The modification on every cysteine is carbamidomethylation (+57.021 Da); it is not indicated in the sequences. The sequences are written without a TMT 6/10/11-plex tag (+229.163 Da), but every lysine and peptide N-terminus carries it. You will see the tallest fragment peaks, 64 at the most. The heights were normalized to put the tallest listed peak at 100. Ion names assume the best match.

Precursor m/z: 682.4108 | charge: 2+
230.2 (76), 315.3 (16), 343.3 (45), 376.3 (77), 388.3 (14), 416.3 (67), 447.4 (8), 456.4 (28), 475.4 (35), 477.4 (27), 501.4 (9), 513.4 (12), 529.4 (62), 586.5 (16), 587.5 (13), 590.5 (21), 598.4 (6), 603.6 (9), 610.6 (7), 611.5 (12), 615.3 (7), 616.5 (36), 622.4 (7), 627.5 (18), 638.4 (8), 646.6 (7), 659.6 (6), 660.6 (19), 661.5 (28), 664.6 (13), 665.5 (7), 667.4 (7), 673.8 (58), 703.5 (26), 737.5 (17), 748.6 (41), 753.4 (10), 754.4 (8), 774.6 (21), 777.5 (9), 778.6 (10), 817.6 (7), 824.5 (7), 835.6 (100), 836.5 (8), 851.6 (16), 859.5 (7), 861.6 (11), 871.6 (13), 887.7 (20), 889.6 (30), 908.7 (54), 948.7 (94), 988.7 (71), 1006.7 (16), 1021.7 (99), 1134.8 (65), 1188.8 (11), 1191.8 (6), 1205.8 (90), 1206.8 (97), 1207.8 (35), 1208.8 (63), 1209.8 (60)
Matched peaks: 376.3 is y1, 475.4 is y2, 661.5 is y3, 748.6 is y4, 835.6 is y5, 948.7 is y6, 416.3 is b1, 529.4 is b2, 616.5 is b3, 703.5 is b4, 889.6 is b5, 988.7 is b6, 817.6 is y5-H2O, 598.4 is b3-H2O, 871.6 is b5-H2O, 388.3 is a1, 501.4 is a2, 861.6 is a5, 673.8 is prec-H2O²⁺, 836.5 is y5+i
First choice: WLSSWVK
Confidence: confident
Elemental formula: C61[13C]8H104N12[15N]2O14; Calculated monoisotopic mass: 1362.8066 Da; Bond coverage: 6 of 6; Protein match: Slit homolog 1 protein (SLIT1, O75093)

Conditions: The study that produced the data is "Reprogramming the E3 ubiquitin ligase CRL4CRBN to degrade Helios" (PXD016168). The biological material was derived from Homo sapiens. Protein cleavage by trypsin. Run on Orbitrap Fusion Lumos, fragmented with CID. Expect fragment mass errors of up to 0.5 m/z.